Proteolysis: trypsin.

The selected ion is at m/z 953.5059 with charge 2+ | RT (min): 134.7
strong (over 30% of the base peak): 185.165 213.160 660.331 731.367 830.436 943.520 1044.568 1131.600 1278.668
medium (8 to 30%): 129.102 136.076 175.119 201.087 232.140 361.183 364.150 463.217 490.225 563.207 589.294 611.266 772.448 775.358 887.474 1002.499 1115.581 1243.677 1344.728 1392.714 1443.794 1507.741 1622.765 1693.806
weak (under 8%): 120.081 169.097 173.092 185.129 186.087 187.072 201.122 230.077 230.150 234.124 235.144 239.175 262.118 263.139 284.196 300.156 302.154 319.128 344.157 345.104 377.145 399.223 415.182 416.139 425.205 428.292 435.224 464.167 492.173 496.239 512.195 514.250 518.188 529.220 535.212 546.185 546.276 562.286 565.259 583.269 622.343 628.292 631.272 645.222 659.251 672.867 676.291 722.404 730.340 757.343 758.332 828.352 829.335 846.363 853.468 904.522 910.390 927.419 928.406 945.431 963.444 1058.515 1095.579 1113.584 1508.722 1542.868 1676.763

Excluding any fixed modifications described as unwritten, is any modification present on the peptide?
No, none.

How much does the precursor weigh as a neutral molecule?
The calculation (m/z − 1.00728) × 2 returns 1904.997 Da.

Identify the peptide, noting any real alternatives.
AEYVVTKLDDLINWAR (0.99)

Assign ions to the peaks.
175.12,y1
546.28,y4
772.45,y6
887.47,y7
1002.50,y8
1115.58,y9
1243.68,y10
622.34,y10++
1344.73,y11
672.87,y11++
1443.79,y12
722.40,y12++
1542.87,y13
853.47,y14++
201.09,b2
364.15,b3
463.22,b4
562.29,b5
904.52,b8
173.09,a2
435.22,a4
136.08,imm. Y

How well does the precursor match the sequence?
From the calculated m/z, 953.5071, an error of -1.2 ppm follows.

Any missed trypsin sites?
1: after K7.

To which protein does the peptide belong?
NADH dehydrogenase [ubiquinone] iron-sulfur protein 7, mitochondrial (Ndufs7, Q9DC70), residues 71 to 86.